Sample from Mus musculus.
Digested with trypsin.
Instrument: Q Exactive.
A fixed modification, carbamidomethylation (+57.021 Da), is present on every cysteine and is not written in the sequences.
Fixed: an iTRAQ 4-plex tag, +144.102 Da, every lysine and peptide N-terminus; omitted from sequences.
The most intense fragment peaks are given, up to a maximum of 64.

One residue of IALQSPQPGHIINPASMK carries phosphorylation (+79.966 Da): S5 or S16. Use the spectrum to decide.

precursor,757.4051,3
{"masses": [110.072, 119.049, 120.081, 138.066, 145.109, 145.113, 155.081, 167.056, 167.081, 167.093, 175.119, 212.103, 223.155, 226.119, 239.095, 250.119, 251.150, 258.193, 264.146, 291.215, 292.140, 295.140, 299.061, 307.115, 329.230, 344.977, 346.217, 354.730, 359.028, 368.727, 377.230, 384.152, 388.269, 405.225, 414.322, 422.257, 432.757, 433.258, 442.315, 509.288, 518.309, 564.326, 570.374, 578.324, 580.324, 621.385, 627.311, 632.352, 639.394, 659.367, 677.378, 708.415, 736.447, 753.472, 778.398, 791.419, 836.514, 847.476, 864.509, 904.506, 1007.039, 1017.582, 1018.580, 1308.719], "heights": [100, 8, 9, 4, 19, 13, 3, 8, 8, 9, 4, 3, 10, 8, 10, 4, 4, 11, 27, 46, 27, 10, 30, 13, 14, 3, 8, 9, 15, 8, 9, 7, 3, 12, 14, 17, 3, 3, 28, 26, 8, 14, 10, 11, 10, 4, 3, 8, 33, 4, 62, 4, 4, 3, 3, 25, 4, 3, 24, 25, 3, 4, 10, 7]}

The peptide is IALQS(ph)PQPGHIINPASMK; the site is S5. Supporting ion data: y3 at 509.288, y5 at 677.378 and y6 at 791.419. Fit: S5, not S16.

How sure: 0.99
Identified fragments:
110.072: Imm-H
677.378: y5
291.215: y1
639.394: b5-H3PO4
442.315: b3
292.140: internal PGH
509.288: y3
791.419: y6
904.506: y7
864.509: b7-H3PO4
145.109: whole tag
422.257: y2
329.230: b2
414.322: a3
405.225: y2-NH3
578.324: b10-H3PO4(2+)
258.193: b1
570.374: b4
580.324: y4
1018.580: b9-H3PO4
223.155: internal HI-CO
632.352: internal PGHIIN
518.309: internal PGHII
226.119: internal PQ
1308.719: y11
1017.582: y8
736.447: b6-H3PO4
251.150: internal HI
659.367: y5-H2O
155.081: internal PG
627.311: b10(2+)
212.103: internal NP